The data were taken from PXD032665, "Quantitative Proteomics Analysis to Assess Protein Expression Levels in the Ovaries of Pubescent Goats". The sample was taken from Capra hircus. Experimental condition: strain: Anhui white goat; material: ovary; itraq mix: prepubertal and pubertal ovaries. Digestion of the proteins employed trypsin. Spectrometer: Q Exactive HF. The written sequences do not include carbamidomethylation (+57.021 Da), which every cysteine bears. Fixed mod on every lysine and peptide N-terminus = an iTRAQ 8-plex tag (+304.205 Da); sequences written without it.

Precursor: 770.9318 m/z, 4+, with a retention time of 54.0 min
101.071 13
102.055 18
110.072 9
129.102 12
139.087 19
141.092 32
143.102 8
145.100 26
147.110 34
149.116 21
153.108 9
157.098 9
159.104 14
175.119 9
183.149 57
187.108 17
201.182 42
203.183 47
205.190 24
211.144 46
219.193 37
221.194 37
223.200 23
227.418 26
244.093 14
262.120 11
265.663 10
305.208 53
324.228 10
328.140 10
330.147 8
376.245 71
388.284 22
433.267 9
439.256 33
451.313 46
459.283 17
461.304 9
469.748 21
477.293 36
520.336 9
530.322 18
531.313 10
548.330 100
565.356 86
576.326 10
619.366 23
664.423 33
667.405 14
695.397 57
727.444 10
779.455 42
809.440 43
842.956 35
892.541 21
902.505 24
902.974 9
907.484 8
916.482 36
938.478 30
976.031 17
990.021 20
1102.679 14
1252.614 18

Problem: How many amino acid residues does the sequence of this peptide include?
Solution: Residues: 19.

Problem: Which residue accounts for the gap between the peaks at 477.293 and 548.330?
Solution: Taking the difference yields 71.037, in agreement with alanine (A), residue mass 71.037.

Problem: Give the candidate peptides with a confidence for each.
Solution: {"ATAFNEQADKFFPLIDVNK": "99%"}

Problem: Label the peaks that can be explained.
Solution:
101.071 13 immonium Q
102.055 18 immonium E
110.072 9 unassigned
129.102 12 unassigned
139.087 19 unassigned
141.092 32 unassigned
143.102 8 unassigned
145.100 26 unassigned
147.110 34 unassigned
149.116 21 unassigned
153.108 9 unassigned
157.098 9 unassigned
159.104 14 unassigned
175.119 9 unassigned
183.149 57 PL-CO internal
187.108 17 unassigned
201.182 42 unassigned
203.183 47 unassigned
205.190 24 unassigned
211.144 46 PL internal
219.193 37 unassigned
221.194 37 unassigned
223.200 23 unassigned
227.418 26 unassigned
244.093 14 NE internal
262.120 11 unassigned
265.663 10 unassigned
305.208 53 cleaved tag
324.228 10 PLI internal
328.140 10 unassigned
330.147 8 unassigned
376.245 71 b1
388.284 22 unassigned
433.267 9 unassigned
439.256 33 unassigned
451.313 46 y1
459.283 17 b2-H2O
461.304 9 unassigned
469.748 21 unassigned
477.293 36 b2
520.336 9 a3
530.322 18 b3-H2O
531.313 10 unassigned
548.330 100 b3
565.356 86 y2
576.326 10 unassigned
619.366 23 ADK internal
664.423 33 y3
667.405 14 a4
695.397 57 b4
727.444 10 KFF internal
779.455 42 y4
809.440 43 b5
842.956 35 b10^2+
892.541 21 y5
902.505 24 y18^3+
902.974 9 unassigned
907.484 8 b11-H2O^2+
916.482 36 b11^2+
938.478 30 b6
976.031 17 unassigned
990.021 20 b12^2+
1102.679 14 y7
1252.614 18 b9

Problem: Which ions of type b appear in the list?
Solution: b1, b2, b3, b4, b5, b6, b9, b10, b11 and b12.